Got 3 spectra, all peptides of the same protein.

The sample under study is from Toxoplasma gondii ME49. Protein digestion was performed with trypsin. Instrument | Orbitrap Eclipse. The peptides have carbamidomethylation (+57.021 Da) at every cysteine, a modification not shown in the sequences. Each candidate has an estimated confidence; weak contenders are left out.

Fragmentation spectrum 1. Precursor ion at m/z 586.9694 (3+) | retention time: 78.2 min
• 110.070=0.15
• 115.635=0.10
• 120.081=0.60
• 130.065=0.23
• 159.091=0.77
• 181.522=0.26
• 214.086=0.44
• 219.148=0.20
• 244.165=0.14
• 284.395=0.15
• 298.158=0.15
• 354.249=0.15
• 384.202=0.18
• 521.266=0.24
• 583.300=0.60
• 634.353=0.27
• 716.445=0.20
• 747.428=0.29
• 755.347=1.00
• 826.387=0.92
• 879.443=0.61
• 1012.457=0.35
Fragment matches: {"y4": 583.300, "y6": 755.347, "y7": 826.387, "y8": 1012.457, "b3": 384.202, "b4": 521.266, "b5": 634.353, "b6": 747.428, "a2": 219.148, "imm(H)": 110.070, "imm(F)": 120.081, "imm(W)": 159.091}
Possible sequences:
1) VFHHILWAGDFNFR | secure, 99%

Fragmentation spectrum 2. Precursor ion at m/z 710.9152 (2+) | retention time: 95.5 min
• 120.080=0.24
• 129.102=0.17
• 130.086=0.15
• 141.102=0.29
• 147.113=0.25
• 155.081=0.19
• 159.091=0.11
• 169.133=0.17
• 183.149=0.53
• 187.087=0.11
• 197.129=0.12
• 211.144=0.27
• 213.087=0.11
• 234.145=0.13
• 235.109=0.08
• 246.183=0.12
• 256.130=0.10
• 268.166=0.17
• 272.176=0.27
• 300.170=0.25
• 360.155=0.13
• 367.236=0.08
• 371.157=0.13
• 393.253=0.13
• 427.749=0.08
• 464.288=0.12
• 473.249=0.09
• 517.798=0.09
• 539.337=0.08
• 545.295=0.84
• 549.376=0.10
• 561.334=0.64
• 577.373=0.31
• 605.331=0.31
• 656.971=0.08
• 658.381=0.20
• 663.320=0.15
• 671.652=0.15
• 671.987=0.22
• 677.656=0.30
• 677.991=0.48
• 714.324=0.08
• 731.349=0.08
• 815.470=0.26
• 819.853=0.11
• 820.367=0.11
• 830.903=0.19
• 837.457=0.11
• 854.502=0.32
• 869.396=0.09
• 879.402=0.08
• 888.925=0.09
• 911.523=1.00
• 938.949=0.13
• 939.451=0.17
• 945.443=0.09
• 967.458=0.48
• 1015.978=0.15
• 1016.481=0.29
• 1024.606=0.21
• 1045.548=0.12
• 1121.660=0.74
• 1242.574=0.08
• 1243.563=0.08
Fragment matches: {"y1": 147.113, "y2": 234.145, "y5": 545.295, "y6": 658.381, "y8": 854.502, "y8 2+": 427.749, "y9": 911.523, "y10": 1024.606, "y11": 1121.660, "y11 2+": 561.334, "b2": 300.170, "y1-H2O": 129.102, "y1-NH3": 130.086, "a2": 272.176, "internal PLG": 268.166, "internal LGPV": 367.236, "internal PLGPV": 464.288, "internal PLGPVI": 577.373, "imm(W)": 159.091}
Possible sequences:
1) LWPLGPVIPVDSK | secure, 99%

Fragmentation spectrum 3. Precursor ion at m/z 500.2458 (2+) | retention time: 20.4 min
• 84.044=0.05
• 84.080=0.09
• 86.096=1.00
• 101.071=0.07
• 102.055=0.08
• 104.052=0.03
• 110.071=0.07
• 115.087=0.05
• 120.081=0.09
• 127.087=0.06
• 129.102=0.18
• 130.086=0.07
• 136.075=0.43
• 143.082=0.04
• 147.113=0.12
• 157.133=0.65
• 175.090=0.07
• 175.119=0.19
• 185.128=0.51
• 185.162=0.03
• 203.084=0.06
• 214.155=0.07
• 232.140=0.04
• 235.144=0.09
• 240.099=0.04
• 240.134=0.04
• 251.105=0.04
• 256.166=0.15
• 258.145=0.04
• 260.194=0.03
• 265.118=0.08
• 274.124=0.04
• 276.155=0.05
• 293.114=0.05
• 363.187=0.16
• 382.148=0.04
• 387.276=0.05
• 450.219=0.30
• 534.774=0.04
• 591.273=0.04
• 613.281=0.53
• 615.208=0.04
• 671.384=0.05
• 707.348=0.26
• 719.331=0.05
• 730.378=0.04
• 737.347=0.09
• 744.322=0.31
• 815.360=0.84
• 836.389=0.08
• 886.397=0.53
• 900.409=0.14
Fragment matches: {"y1": 147.113, "y2": 276.155, "y3": 363.187, "y4": 450.219, "y5": 613.281, "y6": 744.322, "y7": 815.360, "y8": 886.397, "b2": 185.128, "b3": 256.166, "y1-H2O": 129.102, "y1-NH3": 130.086, "y2-H2O": 258.145, "a2": 157.133, "internal AA-CO": 115.087, "internal AA": 143.082, "internal AM-CO": 175.090, "internal AM": 203.084, "internal YS": 251.105, "internal AAM": 274.124, "imm(E-H2O)": 84.044, "imm(K-NH3)": 84.080, "imm(L/I)": 86.096, "imm(E)": 102.055, "imm(M)": 104.052, "imm(Y)": 136.075}
Possible sequences:
1) LAAMYSSEK | secure, 99%

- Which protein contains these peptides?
  Endonuclease/exonuclease/phosphatase family protein (TGME49_293190, A0A125YFF2).

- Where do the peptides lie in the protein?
  LWPLGPVIPVDSK (401-413), LAAMYSSEK (463-471), VFHHILWAGDFNFR (478-491).

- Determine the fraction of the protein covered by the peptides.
  36/682 residues (5%).